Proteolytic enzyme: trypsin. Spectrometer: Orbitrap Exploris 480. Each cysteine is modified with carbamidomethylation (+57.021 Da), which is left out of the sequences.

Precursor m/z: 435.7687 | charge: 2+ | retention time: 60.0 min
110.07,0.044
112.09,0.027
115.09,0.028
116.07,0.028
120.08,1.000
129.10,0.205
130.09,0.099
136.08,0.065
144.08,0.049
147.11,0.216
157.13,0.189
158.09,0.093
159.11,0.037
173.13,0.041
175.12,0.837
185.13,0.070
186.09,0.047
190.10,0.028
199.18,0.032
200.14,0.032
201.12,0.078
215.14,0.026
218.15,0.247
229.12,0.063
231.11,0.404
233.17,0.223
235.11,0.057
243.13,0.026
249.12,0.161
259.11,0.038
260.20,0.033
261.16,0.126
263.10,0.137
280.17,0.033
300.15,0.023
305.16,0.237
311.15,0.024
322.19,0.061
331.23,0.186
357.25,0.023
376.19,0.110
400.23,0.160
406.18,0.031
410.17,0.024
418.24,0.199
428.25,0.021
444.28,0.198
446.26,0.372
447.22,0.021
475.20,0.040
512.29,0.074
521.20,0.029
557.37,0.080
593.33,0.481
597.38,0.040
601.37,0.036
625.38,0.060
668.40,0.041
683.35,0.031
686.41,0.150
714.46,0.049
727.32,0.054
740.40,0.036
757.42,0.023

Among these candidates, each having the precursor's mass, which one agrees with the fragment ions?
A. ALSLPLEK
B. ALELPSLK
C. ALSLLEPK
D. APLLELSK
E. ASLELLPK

B fits best.

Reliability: 98%
Fragment annotation: 129.10 [y1-H2O], 130.09 [y1-NH3], 147.11 [y1], 157.13 [a2], 185.13 [b2], 260.20 [y2], 444.28 [y4], 557.37 [y5], 593.33 [b6-H2O], 668.40 [y6-H2O], 686.41 [y6]